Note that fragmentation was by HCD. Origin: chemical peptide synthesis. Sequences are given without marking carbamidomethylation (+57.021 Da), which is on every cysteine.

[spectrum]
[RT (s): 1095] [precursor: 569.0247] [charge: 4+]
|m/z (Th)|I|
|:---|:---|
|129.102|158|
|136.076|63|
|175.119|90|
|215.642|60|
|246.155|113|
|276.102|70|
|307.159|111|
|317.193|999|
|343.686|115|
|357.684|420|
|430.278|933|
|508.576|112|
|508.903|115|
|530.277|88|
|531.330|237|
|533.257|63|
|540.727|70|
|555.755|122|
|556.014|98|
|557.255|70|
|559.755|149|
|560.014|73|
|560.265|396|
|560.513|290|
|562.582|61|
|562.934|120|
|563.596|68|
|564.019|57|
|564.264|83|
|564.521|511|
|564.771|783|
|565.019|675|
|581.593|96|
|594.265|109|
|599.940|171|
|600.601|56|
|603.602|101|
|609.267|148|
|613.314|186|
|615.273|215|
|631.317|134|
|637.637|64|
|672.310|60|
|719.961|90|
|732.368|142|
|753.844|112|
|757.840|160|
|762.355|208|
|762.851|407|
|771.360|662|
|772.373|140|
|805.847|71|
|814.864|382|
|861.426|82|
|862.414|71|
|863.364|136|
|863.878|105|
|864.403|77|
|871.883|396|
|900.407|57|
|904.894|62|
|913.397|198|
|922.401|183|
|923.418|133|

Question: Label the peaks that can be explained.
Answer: y1 at 175.119, y2 at 246.155, y3 at 317.193, y4 at 430.278, y4++ at 215.642, y5 at 531.330, y12++ at 672.310, y14++ at 771.360, b4 at 530.277, b5 at 631.317, b6 at 732.368, b13++ at 757.840, b14++ at 814.864, b15++ at 871.883, b15+++ at 581.593, b16++ at 922.401, b16+++ at 615.273, y14-H2O++ at 762.355, y14-NH3++ at 762.851, b5-H2O at 613.314, b5-H2O++ at 307.159, b6-H2O++ at 357.684, b15-NH3++ at 863.364, b16-H2O++ at 913.397, parent-H2O++++ at 564.521, parent-NH3++++ at 564.771, parent-NH3++++ isotope at 565.019

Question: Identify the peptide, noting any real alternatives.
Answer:
1) KCLQTTPTTHCADNNTIAAR | very high, 99%

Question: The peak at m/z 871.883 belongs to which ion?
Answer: Peak at m/z 871.883, assigned b15++: the first 15 residues (KCLQTTPTTHCADNN), charge 2+.

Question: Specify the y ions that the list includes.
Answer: y1, y2, y3, y4, y5, y12 and y14.

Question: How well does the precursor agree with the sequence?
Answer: Theoretical m/z 569.0245; mass error +0.4 ppm.